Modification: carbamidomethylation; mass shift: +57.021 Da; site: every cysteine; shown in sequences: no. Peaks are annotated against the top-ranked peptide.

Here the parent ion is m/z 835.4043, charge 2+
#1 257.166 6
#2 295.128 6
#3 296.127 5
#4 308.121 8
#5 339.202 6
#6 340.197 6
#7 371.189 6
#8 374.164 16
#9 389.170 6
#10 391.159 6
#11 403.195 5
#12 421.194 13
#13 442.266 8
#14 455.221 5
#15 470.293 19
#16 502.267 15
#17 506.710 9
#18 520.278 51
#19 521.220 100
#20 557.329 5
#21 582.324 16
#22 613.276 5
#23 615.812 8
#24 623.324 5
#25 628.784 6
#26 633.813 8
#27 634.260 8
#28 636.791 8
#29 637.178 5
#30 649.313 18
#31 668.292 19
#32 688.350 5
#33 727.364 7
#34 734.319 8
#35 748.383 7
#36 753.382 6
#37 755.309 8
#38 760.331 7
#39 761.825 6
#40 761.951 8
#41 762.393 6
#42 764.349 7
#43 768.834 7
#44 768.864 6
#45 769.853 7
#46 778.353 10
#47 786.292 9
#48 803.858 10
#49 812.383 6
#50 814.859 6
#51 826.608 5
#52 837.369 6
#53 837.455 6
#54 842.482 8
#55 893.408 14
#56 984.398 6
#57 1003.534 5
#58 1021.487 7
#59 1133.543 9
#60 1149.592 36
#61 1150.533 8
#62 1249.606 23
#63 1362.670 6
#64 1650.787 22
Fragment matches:
y2	295.13
y4	521.22
y5	668.29
y8	893.41
y9	1021.49
y10	1150.53
y11	1249.61
y12	1362.67
b3	308.12
b5	520.28
b6	649.31
b11	1149.59
b13^2+	688.35
y7-H2O	778.35
b4-H2O	403.20
b5-H2O	502.27
b14-NH3^2+	753.38
int LVEK	470.29
Ranking:
1. GYSLVEKPGAFPEFE, 99%
Error: -5.7 ppm | Share of listed intensity explained: 51% | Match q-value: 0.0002 | Taxon: Caulobacter vibrioides | Peptide ends: one end was not made by the enzyme

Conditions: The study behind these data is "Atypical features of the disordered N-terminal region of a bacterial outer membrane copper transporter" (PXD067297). Organism(s): Caulobacter vibrioides NA1000. Experimental condition: strain: NA1000; medium: PYE. The digesting enzyme was trypsin. Note that the instrument was timsTOF Pro.